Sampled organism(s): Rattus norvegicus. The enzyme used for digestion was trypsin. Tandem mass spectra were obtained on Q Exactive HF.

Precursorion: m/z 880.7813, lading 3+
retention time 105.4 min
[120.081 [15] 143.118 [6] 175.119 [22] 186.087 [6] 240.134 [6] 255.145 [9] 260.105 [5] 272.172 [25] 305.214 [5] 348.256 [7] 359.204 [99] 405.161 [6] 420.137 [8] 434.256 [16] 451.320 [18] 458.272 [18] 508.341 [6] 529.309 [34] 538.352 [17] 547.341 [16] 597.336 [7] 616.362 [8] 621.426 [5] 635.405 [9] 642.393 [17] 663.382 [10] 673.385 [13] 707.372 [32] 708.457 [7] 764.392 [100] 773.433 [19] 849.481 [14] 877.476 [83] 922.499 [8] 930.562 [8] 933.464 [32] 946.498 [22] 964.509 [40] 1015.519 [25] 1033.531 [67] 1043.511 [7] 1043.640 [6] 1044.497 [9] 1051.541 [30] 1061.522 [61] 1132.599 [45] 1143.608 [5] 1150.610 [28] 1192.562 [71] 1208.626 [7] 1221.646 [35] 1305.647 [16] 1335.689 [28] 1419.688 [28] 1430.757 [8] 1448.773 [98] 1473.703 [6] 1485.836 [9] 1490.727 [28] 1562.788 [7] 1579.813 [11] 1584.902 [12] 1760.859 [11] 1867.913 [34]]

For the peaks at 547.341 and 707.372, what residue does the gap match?
Observed 160.031, residue mass 160.031, matched to cysteine (C) with carbamidomethylation.

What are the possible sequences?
{"(tmtpro)-ELC(cam)GLSSVANLMQC(cam)MLAVSPR": 0.99}

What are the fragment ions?
175.119 [y1], 272.172 [y2], 359.204 [y3], 458.272 [y4], 529.309 [y5], 642.393 [y6], 773.433 [y7], 933.464 [y8], 1061.522 [y9], 1192.562 [y10], 1305.647 [y11], 1419.688 [y12], 1490.727 [y13], 434.256 [b1], 547.341 [b2], 707.372 [b3], 764.392 [b4], 877.476 [b5], 964.509 [b6], 1051.541 [b7], 1150.610 [b8], 1221.646 [b9], 1335.689 [b10], 1448.773 [b11], 1579.813 [b12], 1867.913 [b14], 255.145 [y2-NH3], 1043.511 [y9-H2O], 1044.497 [y9-NH3], 1473.703 [y13-NH3], 946.498 [b6-H2O], 1033.531 [b7-H2O], 1132.599 [b8-H2O], 1430.757 [b11-H2O], 1562.788 [b12-NH3], 849.481 [a5], 186.087 [internal AN], 260.105 [internal MQ], 405.161 [internal C(cam)ML], 420.137 [internal MQC(cam)], 305.214 [tag ion]

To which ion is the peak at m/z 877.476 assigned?
m/z 877.476 = b5; the first 5 residues (ELCGL), charge 1+.

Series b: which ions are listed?
b1, b2, b3, b4, b5, b6, b7, b8, b9, b10, b11, b12 and b14.

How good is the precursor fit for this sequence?
From the calculated m/z, 880.7815, an error of -0.3 ppm follows.

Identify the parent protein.
Phosphoinositide phospholipase C (Plcl2, F1M324), residues 947 to 967.